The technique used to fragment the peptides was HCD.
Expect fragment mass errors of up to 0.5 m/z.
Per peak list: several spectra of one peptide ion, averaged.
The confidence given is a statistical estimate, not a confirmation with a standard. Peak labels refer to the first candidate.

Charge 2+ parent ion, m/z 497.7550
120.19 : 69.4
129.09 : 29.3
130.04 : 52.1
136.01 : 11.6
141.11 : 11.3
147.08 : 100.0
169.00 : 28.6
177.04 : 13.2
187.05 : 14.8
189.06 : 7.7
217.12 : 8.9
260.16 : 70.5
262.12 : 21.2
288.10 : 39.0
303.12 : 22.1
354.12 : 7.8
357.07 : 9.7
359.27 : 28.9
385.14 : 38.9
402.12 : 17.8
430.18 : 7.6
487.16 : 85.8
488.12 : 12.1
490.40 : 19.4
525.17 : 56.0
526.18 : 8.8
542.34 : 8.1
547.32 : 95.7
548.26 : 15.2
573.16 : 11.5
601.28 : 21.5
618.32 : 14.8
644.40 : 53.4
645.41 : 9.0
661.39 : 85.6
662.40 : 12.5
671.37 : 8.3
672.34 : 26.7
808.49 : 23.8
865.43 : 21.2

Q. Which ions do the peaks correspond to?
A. 120.19 [imm F] | 129.09 [y1-18] | 130.04 [y1-17] | 147.08 [y1] | 169.00 [b2-18] | 187.05 [b2] | 260.16 [y2] | 359.27 [y3] | 430.18 [b4-18] | 487.16 [b5-18] | 490.40 [y4] | 547.32 [y5] | 548.26 [y5 iso1] | 618.32 [b6-18] | 661.39 [y6] | 662.40 [y6 iso1] | 808.49 [y7] | 865.43 [y8]

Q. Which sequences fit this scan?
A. EGFNGMVIK [confident]

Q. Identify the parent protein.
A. Serine transporter SdaC (sdaC, P0AAD6), residues 326 to 334.

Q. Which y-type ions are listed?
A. y1, y2, y3, y4, y5, y6, y7 and y8.